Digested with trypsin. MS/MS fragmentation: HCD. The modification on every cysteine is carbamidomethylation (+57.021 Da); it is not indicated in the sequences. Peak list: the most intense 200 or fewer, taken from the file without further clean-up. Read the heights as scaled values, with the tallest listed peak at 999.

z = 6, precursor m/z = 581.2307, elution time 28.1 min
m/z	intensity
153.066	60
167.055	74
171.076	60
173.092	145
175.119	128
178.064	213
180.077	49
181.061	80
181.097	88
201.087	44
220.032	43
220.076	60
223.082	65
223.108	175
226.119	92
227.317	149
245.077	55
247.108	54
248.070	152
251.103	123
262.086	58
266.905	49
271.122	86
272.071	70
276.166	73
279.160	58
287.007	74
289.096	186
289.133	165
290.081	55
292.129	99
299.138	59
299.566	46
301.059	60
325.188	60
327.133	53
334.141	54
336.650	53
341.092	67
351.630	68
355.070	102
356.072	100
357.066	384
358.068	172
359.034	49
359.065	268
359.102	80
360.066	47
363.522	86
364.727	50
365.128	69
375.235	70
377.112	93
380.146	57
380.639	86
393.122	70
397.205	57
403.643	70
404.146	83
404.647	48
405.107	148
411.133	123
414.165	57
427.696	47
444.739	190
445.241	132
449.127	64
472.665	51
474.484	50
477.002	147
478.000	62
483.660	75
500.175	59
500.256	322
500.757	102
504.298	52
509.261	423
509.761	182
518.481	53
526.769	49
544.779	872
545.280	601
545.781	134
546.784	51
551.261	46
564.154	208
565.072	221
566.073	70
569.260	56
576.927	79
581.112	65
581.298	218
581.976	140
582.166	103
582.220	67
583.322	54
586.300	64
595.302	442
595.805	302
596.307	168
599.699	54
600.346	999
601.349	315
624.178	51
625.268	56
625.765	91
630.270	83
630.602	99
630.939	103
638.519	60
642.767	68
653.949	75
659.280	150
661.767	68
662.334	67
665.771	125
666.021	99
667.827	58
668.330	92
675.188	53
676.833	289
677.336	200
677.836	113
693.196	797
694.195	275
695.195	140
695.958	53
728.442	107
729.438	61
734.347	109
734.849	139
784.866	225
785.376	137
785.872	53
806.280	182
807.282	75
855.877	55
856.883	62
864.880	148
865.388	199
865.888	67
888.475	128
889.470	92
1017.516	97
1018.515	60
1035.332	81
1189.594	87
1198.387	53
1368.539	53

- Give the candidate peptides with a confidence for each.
  CQCDELCSYYQSCCTDYTAECKPQVTR (confident, 99%)

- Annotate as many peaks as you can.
  175.119 → y1 +R
276.166 → y2 +T
375.235 → y3 +V
600.346 → y5 +PQ
728.442 → y6 +K
364.727 → y6 2+
888.475 → y7 +C
444.739 → y7 2+
1017.516 → y8 +E
509.261 → y8 2+
544.779 → y9 2+ +A
363.522 → y9 3+
1189.594 → y10 +T
595.302 → y10 2+
397.205 → y10 3+
676.833 → y11 2+ +Y
734.347 → y12 2+ +D
784.866 → y13 2+ +T
864.880 → y14 2+ +C
576.927 → y14 3+
630.270 → y15 3+ +C
659.280 → y16 3+ +S
289.096 → b2 +CQ
449.127 → b3 +C
564.154 → b4 +D
693.196 → b5 +E
806.280 → b6 +L
583.322 → y5-NH3
500.256 → y8-H2O 2+
586.300 → y10-H2O 2+
667.827 → y11-H2O 2+
855.877 → y14-H2O 2+
272.071 → b2-NH3
675.188 → b5-H2O
1035.332 → b8-H2O
1198.387 → b9-H2O
173.092 → int. TA
201.087 → int. AE
220.076 → int. CS-CO
223.108 → int. SY-CO
226.119 → int. PQ
245.077 → int. DE
248.070 → int. CS
251.103 → int. SY
262.086 → int. CT
289.133 → int. CK
290.081 → int. EC
292.129 → int. YQ
299.138 → int. YY-CO
325.188 → int. PQV
327.133 → int. YY
359.102 → int. CTD-H2O
377.112 → int. CTD
380.146 → int. TDY
393.122 → int. CSY-H2O
405.107 → int. CDE
411.133 → int. CSY
414.165 → int. SYY
445.241 → y7 2+ iso1
500.757 → y8-H2O 2+ iso1
509.761 → y8 2+ iso1
545.280 → y9 2+ iso1
545.781 → y9 2+ iso2
595.805 → y10 2+ iso1
596.307 → y10 2+ iso2
601.349 → y5 iso1
630.602 → y15 3+ iso1
630.939 → y15 3+ iso2
668.330 → y11-H2O 2+ iso1
677.336 → y11 2+ iso1
677.836 → y11 2+ iso2
694.195 → b5 iso1
695.195 → b5 iso2
729.438 → y6 iso1
734.849 → y12 2+ iso1
807.282 → b6 iso1
865.388 → y14 2+ iso1
865.888 → y14 2+ iso2
1018.515 → y8 iso1

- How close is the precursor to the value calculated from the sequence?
  With a calculated m/z of 581.2314, the error comes to -1.2 ppm.

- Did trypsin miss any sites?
  Zero.

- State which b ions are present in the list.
  b2, b3, b4, b5 and b6.